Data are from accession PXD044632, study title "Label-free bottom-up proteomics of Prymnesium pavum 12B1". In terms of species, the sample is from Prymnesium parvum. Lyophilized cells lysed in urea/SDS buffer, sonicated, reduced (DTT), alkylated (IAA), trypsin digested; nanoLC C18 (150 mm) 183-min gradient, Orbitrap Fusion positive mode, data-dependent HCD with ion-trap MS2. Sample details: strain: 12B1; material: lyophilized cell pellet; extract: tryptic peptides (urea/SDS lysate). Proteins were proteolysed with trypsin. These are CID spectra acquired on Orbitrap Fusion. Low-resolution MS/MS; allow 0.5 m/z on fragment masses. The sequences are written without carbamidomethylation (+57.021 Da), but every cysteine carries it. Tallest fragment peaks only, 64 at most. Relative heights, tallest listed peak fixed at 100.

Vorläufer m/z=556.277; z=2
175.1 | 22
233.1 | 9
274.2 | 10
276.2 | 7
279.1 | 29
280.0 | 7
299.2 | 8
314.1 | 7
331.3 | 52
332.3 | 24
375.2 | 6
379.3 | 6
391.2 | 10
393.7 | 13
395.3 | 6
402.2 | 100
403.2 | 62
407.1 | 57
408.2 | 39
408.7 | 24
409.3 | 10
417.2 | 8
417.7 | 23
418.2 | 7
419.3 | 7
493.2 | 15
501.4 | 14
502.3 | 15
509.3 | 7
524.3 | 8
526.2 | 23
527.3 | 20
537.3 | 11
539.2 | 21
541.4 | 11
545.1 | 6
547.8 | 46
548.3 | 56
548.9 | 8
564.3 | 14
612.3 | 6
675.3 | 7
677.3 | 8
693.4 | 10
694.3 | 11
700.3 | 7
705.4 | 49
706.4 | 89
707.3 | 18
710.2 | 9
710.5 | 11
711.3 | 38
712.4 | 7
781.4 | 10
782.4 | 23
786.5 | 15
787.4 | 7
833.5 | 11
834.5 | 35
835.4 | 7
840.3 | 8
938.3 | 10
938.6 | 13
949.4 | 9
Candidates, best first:
  YDQFGVAGVR - 99%
Mods: none
Molecular formula: C50H74N14O15
Calculated monoisotopic mass: 1110.5458 Da
Explained intensity: 39%
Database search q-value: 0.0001
Protein's organism: Prymnesium parvum
Neutral mass: 1110.539 Da
Peak identities:
175.1 | 22 (y1)
233.1 | 9 (n/a)
274.2 | 10 (y2)
276.2 | 7 (n/a)
279.1 | 29 (b2)
280.0 | 7 (n/a)
299.2 | 8 (n/a)
314.1 | 7 (y3-NH3)
331.3 | 52 (y3)
332.3 | 24 (n/a)
375.2 | 6 (n/a)
379.3 | 6 (a3)
391.2 | 10 (n/a)
393.7 | 13 (n/a)
395.3 | 6 (n/a)
402.2 | 100 (y4)
403.2 | 62 (n/a)
407.1 | 57 (b3)
408.2 | 39 (n/a)
408.7 | 24 (n/a)
409.3 | 10 (n/a)
417.2 | 8 (y8++)
417.7 | 23 (n/a)
418.2 | 7 (n/a)
419.3 | 7 (n/a)
493.2 | 15 (n/a)
501.4 | 14 (y5)
502.3 | 15 (n/a)
509.3 | 7 (n/a)
524.3 | 8 (n/a)
526.2 | 23 (a4)
527.3 | 20 (n/a)
537.3 | 11 (b4-NH3)
539.2 | 21 (n/a)
541.4 | 11 (y6-NH3)
545.1 | 6 (n/a)
547.8 | 46 (prec-H2O++)
548.3 | 56 (n/a)
548.9 | 8 (n/a)
564.3 | 14 (n/a)
612.3 | 6 (n/a)
675.3 | 7 (n/a)
677.3 | 8 (n/a)
693.4 | 10 (b6-NH3)
694.3 | 11 (n/a)
700.3 | 7 (n/a)
705.4 | 49 (y7)
706.4 | 89 (n/a)
707.3 | 18 (n/a)
710.2 | 9 (b6)
710.5 | 11 (n/a)
711.3 | 38 (n/a)
712.4 | 7 (n/a)
781.4 | 10 (b7)
782.4 | 23 (n/a)
786.5 | 15 (n/a)
787.4 | 7 (n/a)
833.5 | 11 (y8)
834.5 | 35 (n/a)
835.4 | 7 (n/a)
840.3 | 8 (n/a)
938.3 | 10 (n/a)
938.6 | 13 (n/a)
949.4 | 9 (n/a)